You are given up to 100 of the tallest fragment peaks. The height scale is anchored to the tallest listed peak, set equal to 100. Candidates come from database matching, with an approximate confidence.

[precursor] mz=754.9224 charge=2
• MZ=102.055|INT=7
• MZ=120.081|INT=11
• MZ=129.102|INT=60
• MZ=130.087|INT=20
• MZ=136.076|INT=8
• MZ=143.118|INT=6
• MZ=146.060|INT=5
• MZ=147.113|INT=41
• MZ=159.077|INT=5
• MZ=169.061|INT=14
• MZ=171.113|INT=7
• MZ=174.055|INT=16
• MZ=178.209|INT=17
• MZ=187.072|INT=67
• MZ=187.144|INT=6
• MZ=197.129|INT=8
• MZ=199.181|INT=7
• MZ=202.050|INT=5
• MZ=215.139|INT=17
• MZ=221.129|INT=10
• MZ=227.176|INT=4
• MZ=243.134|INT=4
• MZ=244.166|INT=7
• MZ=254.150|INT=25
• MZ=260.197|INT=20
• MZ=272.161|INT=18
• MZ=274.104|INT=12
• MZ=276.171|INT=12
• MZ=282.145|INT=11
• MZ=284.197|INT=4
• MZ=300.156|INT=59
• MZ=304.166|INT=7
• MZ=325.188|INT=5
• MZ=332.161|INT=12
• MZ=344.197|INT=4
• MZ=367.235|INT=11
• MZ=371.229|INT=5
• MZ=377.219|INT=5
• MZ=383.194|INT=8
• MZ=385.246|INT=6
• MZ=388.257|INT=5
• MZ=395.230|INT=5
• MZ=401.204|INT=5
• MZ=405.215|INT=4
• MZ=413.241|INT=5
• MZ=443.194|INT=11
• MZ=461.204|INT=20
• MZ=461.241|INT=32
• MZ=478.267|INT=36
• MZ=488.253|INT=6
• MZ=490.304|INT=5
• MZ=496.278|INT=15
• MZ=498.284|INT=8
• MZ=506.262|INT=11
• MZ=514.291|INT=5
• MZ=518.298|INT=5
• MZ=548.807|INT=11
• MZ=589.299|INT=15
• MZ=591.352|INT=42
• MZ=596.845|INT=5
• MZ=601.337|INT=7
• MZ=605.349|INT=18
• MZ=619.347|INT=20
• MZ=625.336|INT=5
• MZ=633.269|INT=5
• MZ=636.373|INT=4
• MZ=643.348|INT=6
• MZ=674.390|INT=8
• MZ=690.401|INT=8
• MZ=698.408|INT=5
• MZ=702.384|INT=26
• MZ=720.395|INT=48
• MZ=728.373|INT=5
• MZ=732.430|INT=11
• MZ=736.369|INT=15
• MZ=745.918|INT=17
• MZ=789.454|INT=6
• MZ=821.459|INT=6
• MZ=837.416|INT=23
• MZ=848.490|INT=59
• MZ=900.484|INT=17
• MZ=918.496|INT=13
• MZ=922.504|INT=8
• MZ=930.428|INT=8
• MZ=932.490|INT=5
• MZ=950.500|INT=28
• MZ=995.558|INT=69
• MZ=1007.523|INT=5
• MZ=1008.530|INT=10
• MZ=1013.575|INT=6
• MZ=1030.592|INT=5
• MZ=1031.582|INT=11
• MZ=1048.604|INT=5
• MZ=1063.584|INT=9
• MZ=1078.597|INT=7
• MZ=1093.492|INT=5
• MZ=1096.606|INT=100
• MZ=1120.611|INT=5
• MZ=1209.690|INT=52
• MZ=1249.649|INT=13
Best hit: no confident match
Observed mass: 1507.830 Da

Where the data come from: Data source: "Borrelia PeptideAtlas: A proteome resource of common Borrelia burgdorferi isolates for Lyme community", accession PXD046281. In terms of species, the sample is from Borreliella burgdorferi.